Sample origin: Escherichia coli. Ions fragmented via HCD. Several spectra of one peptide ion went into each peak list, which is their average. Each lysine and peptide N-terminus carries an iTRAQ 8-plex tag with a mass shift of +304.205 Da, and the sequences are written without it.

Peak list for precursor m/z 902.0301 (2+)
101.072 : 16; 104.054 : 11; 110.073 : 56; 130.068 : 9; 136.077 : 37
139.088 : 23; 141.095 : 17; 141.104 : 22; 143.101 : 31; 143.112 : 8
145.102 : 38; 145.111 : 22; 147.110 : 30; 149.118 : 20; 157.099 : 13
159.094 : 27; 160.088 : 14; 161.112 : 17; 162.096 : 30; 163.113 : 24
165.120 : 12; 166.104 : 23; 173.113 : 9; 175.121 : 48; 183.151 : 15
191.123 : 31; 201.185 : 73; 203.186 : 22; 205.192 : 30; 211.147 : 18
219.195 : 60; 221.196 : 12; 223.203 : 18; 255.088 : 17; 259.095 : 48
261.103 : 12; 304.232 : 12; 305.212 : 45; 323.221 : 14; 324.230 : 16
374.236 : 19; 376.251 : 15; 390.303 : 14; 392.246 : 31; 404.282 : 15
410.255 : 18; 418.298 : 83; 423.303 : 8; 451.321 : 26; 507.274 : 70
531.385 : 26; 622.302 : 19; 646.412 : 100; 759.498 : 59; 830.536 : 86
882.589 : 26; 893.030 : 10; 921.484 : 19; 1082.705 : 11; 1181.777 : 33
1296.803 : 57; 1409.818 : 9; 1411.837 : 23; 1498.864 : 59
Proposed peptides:
1. SN[Deamidated]DVSLPILVLTAR: strong
Monoisotopic mass: 1802.0456 Da
Backbone bonds with an ion: 6 of 13
Order not shown by the fragments: S5-L6, P7-A13
Assignments: 175.12 = y1, 305.21 = tag ion, 392.25 = b1, 507.27 = b2, 622.30 = b3, 882.59 = y8, 893.03 = precursor-H2O²⁺, 921.48 = b6, 1082.71 = y10, 1181.78 = y11, 1296.80 = y12, 1411.84 = y13